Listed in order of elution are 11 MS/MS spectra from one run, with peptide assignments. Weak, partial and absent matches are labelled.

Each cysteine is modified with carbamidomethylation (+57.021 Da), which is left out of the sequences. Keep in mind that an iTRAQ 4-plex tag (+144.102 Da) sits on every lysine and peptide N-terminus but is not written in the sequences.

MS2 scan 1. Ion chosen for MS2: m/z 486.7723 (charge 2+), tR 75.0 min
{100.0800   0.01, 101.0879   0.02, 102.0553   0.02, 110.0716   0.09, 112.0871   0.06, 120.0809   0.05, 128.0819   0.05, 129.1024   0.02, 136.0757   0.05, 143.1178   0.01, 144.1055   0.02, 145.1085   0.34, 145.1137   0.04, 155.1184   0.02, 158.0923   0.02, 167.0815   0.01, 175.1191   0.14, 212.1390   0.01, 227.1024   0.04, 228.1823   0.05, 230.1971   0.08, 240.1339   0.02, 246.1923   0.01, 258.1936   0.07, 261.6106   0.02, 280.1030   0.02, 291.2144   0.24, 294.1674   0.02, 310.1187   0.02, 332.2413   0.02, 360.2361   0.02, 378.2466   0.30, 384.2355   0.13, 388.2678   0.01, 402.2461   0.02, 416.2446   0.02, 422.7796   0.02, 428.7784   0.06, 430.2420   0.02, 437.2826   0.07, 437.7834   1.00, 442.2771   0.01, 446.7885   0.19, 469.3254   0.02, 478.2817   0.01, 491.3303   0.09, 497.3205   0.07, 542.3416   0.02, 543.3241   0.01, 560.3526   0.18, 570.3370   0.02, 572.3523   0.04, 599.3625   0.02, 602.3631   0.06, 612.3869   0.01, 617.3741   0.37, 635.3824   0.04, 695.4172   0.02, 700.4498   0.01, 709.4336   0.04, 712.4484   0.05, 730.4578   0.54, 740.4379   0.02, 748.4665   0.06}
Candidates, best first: no peptide assigned

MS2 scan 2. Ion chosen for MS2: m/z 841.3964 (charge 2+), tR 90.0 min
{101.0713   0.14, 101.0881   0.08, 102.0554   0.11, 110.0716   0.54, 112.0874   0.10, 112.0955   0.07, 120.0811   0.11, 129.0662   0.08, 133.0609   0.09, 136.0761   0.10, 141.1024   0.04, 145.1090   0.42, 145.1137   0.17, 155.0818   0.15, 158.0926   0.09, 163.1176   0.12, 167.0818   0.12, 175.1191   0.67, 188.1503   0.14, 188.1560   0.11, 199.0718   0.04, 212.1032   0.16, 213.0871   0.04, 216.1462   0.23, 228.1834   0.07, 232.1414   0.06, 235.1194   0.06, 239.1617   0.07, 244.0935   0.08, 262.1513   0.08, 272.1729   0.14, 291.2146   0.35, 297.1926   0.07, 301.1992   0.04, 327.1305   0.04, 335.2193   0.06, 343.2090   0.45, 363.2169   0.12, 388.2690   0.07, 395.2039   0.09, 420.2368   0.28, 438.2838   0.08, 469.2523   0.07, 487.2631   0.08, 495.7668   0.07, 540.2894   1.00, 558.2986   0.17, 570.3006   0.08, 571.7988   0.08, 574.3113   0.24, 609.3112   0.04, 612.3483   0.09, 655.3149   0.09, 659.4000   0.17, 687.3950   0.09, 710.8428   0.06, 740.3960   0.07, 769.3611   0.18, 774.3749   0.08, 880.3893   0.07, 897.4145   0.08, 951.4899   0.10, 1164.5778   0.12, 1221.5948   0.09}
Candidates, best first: no reliable match

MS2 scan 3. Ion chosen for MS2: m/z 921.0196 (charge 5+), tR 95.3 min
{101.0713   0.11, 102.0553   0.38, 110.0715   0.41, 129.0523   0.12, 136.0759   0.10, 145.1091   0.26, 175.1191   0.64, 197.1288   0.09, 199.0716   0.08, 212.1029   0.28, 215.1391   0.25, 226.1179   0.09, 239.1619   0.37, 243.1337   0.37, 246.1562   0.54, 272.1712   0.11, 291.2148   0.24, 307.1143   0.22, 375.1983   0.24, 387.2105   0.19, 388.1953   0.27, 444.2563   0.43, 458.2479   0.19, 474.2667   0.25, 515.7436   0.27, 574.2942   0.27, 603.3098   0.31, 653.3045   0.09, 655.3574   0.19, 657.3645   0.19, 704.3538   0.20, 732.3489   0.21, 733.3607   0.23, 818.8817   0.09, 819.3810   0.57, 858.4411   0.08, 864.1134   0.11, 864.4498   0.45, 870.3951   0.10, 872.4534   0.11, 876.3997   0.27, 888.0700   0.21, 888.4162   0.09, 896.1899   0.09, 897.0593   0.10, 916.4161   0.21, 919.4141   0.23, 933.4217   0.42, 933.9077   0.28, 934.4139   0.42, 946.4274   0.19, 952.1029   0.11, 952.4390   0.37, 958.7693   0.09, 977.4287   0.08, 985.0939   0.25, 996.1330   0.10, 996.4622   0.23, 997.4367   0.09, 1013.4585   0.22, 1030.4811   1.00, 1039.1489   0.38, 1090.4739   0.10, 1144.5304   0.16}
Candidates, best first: no confident match

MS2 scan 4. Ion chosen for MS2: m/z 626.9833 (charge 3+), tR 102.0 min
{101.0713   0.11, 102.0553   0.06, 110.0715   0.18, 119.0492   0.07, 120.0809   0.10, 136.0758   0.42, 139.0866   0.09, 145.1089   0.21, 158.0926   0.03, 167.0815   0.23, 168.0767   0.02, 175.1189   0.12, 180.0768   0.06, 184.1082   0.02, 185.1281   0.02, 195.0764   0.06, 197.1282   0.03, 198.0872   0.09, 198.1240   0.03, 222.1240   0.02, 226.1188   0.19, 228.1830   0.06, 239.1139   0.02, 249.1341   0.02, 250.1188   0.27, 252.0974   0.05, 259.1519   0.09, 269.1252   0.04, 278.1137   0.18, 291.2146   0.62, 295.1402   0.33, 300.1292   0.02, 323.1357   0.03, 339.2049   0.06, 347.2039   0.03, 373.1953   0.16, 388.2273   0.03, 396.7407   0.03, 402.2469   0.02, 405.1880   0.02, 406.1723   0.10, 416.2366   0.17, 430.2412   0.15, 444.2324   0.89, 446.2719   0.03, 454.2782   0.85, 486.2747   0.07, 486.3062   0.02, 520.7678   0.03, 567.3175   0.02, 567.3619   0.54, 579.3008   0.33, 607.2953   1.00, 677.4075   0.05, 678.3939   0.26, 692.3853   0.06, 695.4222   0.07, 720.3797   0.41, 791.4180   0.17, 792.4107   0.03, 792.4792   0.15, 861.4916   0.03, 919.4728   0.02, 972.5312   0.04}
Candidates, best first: not identified

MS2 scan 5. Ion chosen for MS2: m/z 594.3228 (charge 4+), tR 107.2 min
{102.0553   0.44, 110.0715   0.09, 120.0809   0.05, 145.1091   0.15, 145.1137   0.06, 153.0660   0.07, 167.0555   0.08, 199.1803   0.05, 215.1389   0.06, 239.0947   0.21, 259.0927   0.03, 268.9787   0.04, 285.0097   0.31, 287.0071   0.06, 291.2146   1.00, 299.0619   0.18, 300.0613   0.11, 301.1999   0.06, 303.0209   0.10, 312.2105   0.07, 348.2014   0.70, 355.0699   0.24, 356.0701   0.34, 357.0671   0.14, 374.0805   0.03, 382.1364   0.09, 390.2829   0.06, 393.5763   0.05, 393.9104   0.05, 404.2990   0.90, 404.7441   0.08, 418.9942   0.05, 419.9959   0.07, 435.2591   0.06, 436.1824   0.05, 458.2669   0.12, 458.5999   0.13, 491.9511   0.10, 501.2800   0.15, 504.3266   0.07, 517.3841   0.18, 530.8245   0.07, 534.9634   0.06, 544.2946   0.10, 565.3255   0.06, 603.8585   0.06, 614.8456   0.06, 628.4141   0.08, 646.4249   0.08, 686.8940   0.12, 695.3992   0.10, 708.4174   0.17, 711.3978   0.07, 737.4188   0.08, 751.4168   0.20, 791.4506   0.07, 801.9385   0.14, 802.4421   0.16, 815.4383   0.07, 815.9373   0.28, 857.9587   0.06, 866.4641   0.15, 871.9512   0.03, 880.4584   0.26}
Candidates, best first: unknown

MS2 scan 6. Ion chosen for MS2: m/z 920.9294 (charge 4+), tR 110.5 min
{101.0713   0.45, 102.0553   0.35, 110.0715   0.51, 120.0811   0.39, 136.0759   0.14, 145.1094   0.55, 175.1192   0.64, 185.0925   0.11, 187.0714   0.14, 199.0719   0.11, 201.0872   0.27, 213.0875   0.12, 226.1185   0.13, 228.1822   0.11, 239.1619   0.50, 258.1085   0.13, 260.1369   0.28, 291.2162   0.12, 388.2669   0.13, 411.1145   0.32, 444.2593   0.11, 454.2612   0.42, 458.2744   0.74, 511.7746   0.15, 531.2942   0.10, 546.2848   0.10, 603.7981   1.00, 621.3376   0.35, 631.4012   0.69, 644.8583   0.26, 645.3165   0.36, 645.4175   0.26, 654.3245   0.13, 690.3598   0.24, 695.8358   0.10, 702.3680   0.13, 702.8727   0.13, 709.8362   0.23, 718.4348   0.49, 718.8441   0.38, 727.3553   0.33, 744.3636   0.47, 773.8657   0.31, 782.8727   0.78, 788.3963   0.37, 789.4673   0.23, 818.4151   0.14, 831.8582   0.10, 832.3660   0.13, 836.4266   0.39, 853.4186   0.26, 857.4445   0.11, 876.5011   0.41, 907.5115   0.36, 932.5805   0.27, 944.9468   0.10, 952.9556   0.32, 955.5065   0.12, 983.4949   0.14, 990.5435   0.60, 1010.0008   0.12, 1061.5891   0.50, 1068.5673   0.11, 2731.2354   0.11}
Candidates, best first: no reliable match

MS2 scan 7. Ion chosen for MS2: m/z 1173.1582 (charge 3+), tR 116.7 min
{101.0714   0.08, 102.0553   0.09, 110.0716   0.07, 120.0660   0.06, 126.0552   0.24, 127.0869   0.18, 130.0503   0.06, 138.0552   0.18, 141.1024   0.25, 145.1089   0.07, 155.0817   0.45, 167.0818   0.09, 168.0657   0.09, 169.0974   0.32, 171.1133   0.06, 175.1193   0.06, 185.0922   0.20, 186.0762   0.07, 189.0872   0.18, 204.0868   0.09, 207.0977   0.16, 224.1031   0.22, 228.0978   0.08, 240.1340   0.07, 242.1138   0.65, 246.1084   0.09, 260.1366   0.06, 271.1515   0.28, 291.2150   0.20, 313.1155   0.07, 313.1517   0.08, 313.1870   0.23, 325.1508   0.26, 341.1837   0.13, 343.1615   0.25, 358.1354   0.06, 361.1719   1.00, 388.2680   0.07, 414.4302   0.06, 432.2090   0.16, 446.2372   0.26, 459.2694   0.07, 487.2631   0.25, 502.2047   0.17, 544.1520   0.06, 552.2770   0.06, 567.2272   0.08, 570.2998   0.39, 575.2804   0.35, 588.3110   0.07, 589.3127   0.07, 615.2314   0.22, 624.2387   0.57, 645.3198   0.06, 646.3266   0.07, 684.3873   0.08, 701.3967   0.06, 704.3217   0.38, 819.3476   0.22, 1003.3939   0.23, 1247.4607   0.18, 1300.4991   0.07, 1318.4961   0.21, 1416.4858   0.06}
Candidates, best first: no reliable match

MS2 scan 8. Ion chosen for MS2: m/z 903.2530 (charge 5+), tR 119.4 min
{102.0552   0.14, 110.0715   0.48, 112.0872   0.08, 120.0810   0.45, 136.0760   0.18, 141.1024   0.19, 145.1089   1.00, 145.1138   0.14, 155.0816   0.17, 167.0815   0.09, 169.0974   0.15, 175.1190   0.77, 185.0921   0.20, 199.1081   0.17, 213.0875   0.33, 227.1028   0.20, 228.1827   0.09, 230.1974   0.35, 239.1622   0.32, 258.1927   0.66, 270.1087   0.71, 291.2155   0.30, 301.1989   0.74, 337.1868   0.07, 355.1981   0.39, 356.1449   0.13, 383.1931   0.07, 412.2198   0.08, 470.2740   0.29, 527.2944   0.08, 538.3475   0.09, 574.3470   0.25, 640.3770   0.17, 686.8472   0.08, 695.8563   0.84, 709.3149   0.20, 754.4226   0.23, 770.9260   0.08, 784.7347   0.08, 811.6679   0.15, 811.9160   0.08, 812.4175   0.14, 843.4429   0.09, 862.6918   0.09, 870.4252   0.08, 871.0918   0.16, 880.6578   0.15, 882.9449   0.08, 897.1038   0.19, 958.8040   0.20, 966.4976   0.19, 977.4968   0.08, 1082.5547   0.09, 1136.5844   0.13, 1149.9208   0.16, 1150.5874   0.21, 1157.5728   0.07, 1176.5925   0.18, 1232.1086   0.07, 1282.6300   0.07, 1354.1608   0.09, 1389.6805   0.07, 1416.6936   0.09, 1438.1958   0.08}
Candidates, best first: none found

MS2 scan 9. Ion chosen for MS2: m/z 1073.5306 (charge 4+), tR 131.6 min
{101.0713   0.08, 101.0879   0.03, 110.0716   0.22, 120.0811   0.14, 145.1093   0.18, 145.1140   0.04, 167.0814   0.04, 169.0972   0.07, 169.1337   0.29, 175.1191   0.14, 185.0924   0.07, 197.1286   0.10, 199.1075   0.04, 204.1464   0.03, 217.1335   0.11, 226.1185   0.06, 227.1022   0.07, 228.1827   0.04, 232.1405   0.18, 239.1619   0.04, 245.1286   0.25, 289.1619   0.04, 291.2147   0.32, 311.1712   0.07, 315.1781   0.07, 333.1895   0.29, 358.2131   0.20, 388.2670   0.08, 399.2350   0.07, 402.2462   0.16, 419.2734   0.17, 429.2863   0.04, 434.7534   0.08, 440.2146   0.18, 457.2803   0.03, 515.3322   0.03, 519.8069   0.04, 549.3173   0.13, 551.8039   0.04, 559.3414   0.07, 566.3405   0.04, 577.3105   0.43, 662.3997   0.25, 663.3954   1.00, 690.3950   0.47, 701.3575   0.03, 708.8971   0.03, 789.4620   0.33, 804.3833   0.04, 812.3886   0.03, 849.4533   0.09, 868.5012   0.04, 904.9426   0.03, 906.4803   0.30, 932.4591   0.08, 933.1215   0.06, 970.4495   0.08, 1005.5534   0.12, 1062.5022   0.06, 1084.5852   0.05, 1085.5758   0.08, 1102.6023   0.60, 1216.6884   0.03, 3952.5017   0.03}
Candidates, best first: no confident match

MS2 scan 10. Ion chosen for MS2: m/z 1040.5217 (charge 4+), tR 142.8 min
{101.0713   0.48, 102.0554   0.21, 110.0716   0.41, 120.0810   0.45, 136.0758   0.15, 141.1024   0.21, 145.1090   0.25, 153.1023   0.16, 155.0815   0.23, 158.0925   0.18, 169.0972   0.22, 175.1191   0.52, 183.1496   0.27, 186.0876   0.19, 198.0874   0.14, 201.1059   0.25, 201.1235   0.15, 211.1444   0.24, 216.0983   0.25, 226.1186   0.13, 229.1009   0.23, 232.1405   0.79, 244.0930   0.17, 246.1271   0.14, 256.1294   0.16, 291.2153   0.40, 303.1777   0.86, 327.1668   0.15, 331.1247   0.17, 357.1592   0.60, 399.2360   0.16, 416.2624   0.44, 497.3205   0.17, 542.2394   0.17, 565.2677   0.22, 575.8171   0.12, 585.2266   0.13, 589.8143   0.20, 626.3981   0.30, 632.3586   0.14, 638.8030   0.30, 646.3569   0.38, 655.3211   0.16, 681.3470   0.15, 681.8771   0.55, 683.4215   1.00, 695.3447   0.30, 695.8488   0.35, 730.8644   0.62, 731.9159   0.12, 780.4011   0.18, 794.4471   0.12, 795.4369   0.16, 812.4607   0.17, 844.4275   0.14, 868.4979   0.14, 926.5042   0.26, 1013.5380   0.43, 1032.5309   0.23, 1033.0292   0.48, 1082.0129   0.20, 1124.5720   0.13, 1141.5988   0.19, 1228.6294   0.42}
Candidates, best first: no reliable match

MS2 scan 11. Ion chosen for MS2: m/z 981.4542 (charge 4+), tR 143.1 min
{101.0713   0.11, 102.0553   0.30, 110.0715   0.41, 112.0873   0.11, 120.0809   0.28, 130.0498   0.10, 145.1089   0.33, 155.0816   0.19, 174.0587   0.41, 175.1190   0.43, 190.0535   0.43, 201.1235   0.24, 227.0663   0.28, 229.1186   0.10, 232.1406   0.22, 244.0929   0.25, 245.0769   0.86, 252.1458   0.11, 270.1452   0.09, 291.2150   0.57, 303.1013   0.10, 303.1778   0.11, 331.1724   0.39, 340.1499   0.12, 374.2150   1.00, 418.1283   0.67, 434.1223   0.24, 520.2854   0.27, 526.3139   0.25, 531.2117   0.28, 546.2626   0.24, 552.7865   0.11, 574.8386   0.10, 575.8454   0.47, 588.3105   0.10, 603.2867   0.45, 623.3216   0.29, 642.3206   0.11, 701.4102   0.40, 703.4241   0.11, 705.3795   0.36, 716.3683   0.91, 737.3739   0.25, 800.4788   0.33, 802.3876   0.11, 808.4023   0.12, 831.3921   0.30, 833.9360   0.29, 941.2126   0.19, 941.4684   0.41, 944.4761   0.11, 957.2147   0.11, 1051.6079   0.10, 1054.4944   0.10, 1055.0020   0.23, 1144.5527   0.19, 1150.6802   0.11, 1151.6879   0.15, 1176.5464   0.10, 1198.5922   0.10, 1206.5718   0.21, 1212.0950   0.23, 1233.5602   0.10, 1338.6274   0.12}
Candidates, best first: not identified

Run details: Sample source (organism): Mus musculus. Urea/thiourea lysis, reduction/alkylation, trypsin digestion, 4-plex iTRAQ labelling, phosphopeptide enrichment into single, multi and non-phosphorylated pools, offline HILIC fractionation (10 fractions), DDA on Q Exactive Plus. Conditions of this sample: material: primary astrocytes; extract: singly phosphorylated peptides; fraction: 2. Enzyme used for proteolysis: trypsin.